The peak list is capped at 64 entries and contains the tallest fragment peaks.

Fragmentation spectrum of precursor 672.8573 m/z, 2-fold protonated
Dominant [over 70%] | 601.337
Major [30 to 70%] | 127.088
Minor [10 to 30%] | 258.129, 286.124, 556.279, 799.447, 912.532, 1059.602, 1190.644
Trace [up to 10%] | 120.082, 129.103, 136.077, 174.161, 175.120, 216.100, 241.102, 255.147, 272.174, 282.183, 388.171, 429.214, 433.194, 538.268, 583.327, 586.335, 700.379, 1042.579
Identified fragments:
- 120.082: imm F
- 175.120: y1
Shortlist:
1) KGEFPGGLMGPVR	0.60
2) another sequence or form	0.40

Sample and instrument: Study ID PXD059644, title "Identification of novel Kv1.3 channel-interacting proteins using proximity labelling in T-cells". Sample origin: Homo sapiens. Sample conditions: strain: Jurkat clone E6-1; material: cells; medium: RPMI-1640 with 10% FBS. The digesting enzyme was trypsin. These spectra were measured on Q Exactive. Multiply charged fragments may be listed at their singly charged m/z, since the data were charge-deconvoluted.